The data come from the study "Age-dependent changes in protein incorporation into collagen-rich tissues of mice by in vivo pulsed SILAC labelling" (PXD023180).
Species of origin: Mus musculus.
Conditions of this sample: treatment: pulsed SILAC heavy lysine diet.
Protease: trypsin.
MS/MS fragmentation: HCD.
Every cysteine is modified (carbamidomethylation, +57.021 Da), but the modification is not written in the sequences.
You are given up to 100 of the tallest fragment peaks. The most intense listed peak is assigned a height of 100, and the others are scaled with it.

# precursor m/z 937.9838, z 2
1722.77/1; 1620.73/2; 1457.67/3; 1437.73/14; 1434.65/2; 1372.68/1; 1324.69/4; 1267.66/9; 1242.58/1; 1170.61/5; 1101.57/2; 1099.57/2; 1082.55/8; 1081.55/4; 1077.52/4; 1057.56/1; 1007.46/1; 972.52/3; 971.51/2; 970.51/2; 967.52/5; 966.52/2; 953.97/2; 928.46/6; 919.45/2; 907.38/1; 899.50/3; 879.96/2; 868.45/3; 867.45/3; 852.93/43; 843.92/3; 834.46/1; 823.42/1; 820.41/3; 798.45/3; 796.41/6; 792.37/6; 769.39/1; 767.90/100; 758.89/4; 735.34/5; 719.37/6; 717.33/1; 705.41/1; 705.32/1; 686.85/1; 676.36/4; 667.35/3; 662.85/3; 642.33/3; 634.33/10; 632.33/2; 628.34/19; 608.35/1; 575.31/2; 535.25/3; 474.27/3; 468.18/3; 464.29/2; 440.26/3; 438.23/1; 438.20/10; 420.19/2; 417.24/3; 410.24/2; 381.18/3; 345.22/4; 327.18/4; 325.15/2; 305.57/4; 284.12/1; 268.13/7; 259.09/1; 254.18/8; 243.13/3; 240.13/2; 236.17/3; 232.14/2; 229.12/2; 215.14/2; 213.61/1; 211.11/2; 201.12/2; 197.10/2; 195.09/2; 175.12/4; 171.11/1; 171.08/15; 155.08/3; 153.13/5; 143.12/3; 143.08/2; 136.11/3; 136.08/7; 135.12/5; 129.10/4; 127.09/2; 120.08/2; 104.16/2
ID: GIP(+15.99)GPP(+15.99)GPP(+15.99)GTTGLPGELGR
Estimated confidence: 90%
Modified residues: oxidation on P3, oxidation on P6 and oxidation on P9
Chemical formula: C81H131N23O28
Theoretical neutral mass: 1873.9534 Da
Matched intensity: 65%
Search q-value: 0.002
Taxon: Mus musculus
Precursor neutral mass: 1873.953 Da
Order taken from the database: G1-I2, G10-T11, G13-L14, P15-G16
Ions assigned:
127.09,int. GP-CO
143.08,int. P(+15.99)G-CO
143.12,a2
155.08,int. GP
171.08,int. P(+15.99)G
171.11,b2
175.12,y1
211.11,int. PP(+15.99)
215.14,int. EL-CO
232.14,y2
243.13,int. EL
268.13,int. P(+15.99)GP
284.12,int. PGE
325.15,int. GPP(+15.99)G
345.22,y3
381.18,int. P(+15.99)GPP(+15.99)
410.24,a5
438.20,int. P(+15.99)GPP(+15.99)G
438.23,b5
474.27,y4
535.25,int. P(+15.99)GPP(+15.99)GP
628.34,y6
634.33,y13++
662.85,y14++
719.37,y15++
758.89,y16-H2O++
767.90,y16++
796.41,y17++
798.45,y8
843.92,y18-H2O++
852.93,y18++
899.50,y9
1057.56,y11
1077.52,b12
1170.61,y12
1267.66,y13
1324.69,y14
1437.73,y15